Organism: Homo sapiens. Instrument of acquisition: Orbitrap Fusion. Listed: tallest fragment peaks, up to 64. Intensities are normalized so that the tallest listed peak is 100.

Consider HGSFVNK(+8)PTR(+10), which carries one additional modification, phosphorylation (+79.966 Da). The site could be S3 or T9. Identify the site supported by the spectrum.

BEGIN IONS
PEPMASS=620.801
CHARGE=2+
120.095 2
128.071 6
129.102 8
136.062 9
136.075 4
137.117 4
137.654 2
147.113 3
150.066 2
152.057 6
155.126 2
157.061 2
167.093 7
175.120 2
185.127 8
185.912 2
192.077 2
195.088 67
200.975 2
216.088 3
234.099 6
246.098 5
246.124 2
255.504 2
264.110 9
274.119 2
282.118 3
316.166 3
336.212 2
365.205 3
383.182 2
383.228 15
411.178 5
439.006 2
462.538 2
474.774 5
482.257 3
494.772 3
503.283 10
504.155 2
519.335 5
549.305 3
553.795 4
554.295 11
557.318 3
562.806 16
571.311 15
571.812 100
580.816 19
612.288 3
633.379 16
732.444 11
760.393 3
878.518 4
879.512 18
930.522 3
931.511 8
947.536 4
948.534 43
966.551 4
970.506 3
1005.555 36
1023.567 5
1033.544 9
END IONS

The residue carrying it is S3: HGS(ph)FVNK(+8)PTR(+10). The fragment evidence, y3 at 383.228, y5 at 633.379 and y7 at 879.512, agrees with S3 but not with T9.

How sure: 0.99
Annotated peaks: 571.812 = precursor-H3PO4(2+), 195.088 = b2, 948.534 = y8-H3PO4, 1005.555 = y9-H3PO4, 879.512 = y7, 633.379 = y5, 383.228 = y3, 732.444 = y6, 503.283 = y9-H3PO4(2+), 264.110 = b3-H3PO4, 185.127 = y1, 167.093 = a2, 474.774 = y8-H3PO4(2+), 519.335 = y4, 411.178 = b4-H3PO4, 612.288 = precursor-NH3(2+), 760.393 = b7-H3PO4